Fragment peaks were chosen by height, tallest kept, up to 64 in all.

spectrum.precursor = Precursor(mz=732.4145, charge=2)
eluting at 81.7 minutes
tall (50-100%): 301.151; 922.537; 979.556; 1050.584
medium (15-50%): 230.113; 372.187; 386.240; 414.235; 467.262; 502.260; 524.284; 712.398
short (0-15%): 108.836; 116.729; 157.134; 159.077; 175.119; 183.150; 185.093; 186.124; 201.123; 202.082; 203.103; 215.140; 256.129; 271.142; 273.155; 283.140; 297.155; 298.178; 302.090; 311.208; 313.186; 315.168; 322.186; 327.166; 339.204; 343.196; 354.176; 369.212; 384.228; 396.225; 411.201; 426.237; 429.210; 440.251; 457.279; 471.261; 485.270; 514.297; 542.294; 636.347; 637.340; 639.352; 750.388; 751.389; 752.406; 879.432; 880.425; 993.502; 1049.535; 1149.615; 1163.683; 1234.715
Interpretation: TGAAIAGPIPLPTER
Estimated probability: 99%
Modified residues: none; Molecular formula: C65H110N18O20; Monoisotopic mass: 1462.8144 Da; Mass error: +0.0 ppm; Share of listed intensity explained: 73%; Protein: Small ribosomal subunit protein uS10 (rpsJ, A0A3Q8C8I5); Neutral mass: 1462.814 Da
Assignments: 159.077 -> b2, 175.119 -> y1, 230.113 -> b3, 273.155 -> a4, 283.140 -> b4-H2O, 301.151 -> b4, 313.186 -> int(GAAI), 339.204 -> int(IAGP), 386.240 -> a5, 396.225 -> b5-H2O, 414.235 -> b5, 457.279 -> a6, 467.262 -> b6-H2O, 485.270 -> b6, 502.260 -> y4, 514.297 -> a7, 524.284 -> b7-H2O, 542.294 -> b7, 639.352 -> b8, 712.398 -> y6, 922.537 -> y8, 979.556 -> y9, 1050.584 -> y10, 1163.683 -> y11, 1234.715 -> y12

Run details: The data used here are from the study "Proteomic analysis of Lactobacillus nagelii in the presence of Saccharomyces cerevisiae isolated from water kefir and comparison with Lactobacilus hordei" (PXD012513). Sample details: organism: Liquorilactobacillus hordei; strain: TMW 1.1822; material: whole culture cells; treatment: none (single culture); time: 10 hour; medium: water kefir medium. Proteins were digested with trypsin. These are HCD spectra acquired on Q Exactive HF.